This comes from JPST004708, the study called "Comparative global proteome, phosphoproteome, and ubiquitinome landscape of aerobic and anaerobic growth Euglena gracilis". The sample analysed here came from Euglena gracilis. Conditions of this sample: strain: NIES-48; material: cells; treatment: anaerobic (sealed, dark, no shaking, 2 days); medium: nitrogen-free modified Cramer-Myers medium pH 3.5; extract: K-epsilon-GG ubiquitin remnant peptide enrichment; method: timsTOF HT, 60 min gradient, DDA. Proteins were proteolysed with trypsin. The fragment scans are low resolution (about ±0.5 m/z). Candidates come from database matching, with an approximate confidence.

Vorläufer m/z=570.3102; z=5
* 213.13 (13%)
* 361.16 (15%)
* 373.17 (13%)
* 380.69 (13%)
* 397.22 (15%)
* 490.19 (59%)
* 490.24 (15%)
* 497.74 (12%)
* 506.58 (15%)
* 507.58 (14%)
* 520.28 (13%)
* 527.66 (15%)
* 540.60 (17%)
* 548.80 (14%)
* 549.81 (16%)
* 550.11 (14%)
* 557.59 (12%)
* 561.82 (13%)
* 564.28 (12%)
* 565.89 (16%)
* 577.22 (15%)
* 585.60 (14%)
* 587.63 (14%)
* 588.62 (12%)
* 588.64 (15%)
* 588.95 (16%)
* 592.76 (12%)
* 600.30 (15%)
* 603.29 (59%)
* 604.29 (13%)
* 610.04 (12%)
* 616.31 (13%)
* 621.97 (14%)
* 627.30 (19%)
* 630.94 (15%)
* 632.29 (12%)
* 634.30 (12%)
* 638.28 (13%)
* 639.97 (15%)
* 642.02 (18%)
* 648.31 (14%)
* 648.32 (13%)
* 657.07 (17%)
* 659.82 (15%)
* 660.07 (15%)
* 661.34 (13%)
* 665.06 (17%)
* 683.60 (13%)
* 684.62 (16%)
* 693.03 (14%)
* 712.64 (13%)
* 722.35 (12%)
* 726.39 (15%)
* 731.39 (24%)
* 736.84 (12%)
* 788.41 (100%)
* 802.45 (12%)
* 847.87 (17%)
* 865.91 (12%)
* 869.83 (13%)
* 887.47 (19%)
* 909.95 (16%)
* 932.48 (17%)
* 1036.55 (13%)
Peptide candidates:
* VLAKTLRMSGGDHLHSGTVVGKLEGER - almost certain, 99%
Elemental formula: C121H207N39O38S; Calculated monoisotopic mass: 2846.5185 Da; Precursor mass error: -1.4 ppm; Source protein: Ribulose bisphosphate carboxylase large chain (rbcL, P00878); Observed mass: 2846.515 Da; Residues the ladder does not order: V1-L2, A3-V19, G25-R27
Fragment assignments:
* 213.13 (13%) "b2"
* 361.16 (15%) "y3"
* 373.17 (13%) "none"
* 380.69 (13%) "none"
* 397.22 (15%) "none"
* 490.19 (59%) "y4"
* 490.24 (15%) "none"
* 497.74 (12%) "none"
* 506.58 (15%) "none"
* 507.58 (14%) "none"
* 520.28 (13%) "none"
* 527.66 (15%) "none"
* 540.60 (17%) "none"
* 548.80 (14%) "none"
* 549.81 (16%) "none"
* 550.11 (14%) "none"
* 557.59 (12%) "none"
* 561.82 (13%) "none"
* 564.28 (12%) "none"
* 565.89 (16%) "none"
* 577.22 (15%) "none"
* 585.60 (14%) "none"
* 587.63 (14%) "none"
* 588.62 (12%) "none"
* 588.64 (15%) "none"
* 588.95 (16%) "none"
* 592.76 (12%) "none"
* 600.30 (15%) "none"
* 603.29 (59%) "y5"
* 604.29 (13%) "y5 isotope"
* 610.04 (12%) "none"
* 616.31 (13%) "none"
* 621.97 (14%) "none"
* 627.30 (19%) "none"
* 630.94 (15%) "none"
* 632.29 (12%) "none"
* 634.30 (12%) "none"
* 638.28 (13%) "none"
* 639.97 (15%) "none"
* 642.02 (18%) "none"
* 648.31 (14%) "none"
* 648.32 (13%) "none"
* 657.07 (17%) "none"
* 659.82 (15%) "none"
* 660.07 (15%) "none"
* 661.34 (13%) "none"
* 665.06 (17%) "none"
* 683.60 (13%) "none"
* 684.62 (16%) "none"
* 693.03 (14%) "none"
* 712.64 (13%) "none"
* 722.35 (12%) "none"
* 726.39 (15%) "none"
* 731.39 (24%) "y6"
* 736.84 (12%) "none"
* 788.41 (100%) "y7"
* 802.45 (12%) "none"
* 847.87 (17%) "none"
* 865.91 (12%) "none"
* 869.83 (13%) "none"
* 887.47 (19%) "y8"
* 909.95 (16%) "none"
* 932.48 (17%) "none"
* 1036.55 (13%) "none"